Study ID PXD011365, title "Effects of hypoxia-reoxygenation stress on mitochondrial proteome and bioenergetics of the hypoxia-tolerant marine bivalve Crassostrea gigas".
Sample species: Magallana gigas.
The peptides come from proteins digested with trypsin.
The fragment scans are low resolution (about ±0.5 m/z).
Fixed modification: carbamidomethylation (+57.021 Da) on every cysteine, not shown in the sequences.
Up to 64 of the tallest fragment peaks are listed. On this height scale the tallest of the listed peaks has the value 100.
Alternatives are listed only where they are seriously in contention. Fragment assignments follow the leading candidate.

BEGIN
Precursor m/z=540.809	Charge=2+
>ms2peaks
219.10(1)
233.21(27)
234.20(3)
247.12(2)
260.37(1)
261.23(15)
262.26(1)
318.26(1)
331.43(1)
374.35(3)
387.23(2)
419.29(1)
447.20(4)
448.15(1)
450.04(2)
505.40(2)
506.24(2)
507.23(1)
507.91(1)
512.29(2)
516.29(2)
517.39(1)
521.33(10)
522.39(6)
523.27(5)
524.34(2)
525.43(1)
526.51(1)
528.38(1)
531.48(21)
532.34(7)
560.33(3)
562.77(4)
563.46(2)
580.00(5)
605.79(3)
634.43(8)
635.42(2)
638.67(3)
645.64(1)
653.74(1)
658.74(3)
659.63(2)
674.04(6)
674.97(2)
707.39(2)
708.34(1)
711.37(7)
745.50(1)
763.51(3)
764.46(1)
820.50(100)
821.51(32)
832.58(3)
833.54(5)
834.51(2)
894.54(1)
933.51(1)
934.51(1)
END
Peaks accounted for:
  374.35 y3 +NLK
  521.33 y4 +F
  634.43 y5 +L
  763.51 y6 +E
  820.50 y7 +G
  261.23 b2 +FI
  447.20 b4 +GE
  560.33 b5 +L
  707.39 b6 +F
  233.21 a2
  448.15 b4 isotope
  635.42 y5 isotope
  708.34 b6 isotope
  764.46 y6 isotope
Match: FIGELFNLK (0.99)
Modified residues: none | Elemental formula: C53H81N11O13 | Explained intensity: 54% | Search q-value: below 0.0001 | Observed mass: 1079.603 Da